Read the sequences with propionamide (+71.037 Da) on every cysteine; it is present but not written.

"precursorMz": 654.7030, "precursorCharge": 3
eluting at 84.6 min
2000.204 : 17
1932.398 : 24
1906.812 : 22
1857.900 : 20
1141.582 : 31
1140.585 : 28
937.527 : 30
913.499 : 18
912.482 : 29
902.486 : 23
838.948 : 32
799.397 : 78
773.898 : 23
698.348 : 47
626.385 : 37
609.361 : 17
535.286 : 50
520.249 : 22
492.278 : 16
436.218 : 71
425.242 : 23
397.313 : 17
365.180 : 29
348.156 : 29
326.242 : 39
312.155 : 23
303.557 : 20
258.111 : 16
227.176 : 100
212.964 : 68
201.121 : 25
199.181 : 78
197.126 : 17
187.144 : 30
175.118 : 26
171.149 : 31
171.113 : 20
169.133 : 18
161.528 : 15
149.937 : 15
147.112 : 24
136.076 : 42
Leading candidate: LLVVSNPVDILTYVAW[+31.9898]K
Confidence in the match: probable
Other contenders: nothing close
Mods: dioxidation on W16; Elemental formula: C93H148N20O26; Monoisotopic mass: 1961.0874 Da; Mass error: -0.1 ppm; Intensity explained: 62%; Cleavages seen: 12 of 16; Measured neutral mass: 1961.087 Da; Order not shown by the fragments: V4-N6, P7-V8
Peaks accounted for: [(227.18, "b2"), (199.18, "a2"), (799.40, "y6"), (436.22, "y3"), (535.29, "y4"), (698.35, "y5"), (136.08, "imm(Y)"), (326.24, "b3"), (626.39, "b6"), (1141.58, "y9 M+1"), (937.53, "b9"), (365.18, "y2"), (348.16, "y2-NH3"), (912.48, "y7"), (1140.59, "y9"), (147.11, "y1"), (312.16, "int. PVD"), (171.11, "int. VA"), (169.13, "int. PV-CO"), (197.13, "int. PV"), (609.36, "b6-NH3")]

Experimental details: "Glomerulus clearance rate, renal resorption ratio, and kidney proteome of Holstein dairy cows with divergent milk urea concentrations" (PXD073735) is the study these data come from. Origin (species): Bos taurus. Conditions of this sample: strain: German Holstein; material: kidney cortex and medulla; medium: total mixed ration, 15% crude protein. The digestion used trypsin. Which instrument? Q Exactive HF.